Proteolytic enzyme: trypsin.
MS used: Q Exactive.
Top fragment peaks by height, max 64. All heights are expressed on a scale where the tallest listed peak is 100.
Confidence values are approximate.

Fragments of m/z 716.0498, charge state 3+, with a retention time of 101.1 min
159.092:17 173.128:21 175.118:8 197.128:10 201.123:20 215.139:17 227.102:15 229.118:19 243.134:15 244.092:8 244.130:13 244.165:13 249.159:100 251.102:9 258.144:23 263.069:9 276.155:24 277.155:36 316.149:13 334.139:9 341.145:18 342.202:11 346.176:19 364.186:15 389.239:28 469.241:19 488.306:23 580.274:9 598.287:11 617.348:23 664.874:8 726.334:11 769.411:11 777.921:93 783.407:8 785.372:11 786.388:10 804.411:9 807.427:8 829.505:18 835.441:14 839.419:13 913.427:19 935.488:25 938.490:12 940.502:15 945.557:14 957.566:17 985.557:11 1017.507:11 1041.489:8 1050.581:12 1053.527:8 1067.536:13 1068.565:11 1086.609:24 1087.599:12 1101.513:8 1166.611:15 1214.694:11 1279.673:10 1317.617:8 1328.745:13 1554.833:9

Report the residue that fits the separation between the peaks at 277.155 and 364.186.
Gap: 87.031 | Match: serine (S) | Residue mass: 87.032

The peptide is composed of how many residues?
Residue count: 18.

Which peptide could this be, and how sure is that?
#1 LYSLDPENKEQLVEVIEK	99%

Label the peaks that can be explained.
249.16 (a2); 777.92 (y13++); 277.16 (b2); 389.24 (y3); 935.49 (y16++); 1086.61 (y9); 276.16 (y2); 258.14 (y2-H2O); 617.35 (y5); 488.31 (y4); 173.13 (SL-CO internal); 201.12 (SL internal); 469.24 (PENK internal); 229.12 (LD internal); 346.18 (b3-H2O); 341.15 (PEN internal); 829.51 (y7); 957.57 (y8); 215.14 (IE-CO internal); 364.19 (b3); 243.13 (IE internal); 227.10 (PE internal); 835.44 (y14++); 1328.75 (y11); 316.15 (SLD internal); 598.29 (PENKE internal); 769.41 (y13-NH3++); 1214.69 (y10); 342.20 (LVE internal); 251.10 (YS internal); 1554.83 (y13); 664.87 (y11++); 244.09 (EN internal); 1317.62 (b11)

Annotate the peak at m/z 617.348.
m/z 617.348 is due to y5, that is, the last 5 residues (EVIEK), charge 1+.

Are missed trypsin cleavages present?
Yes, 1; the enzyme did not cut after K9.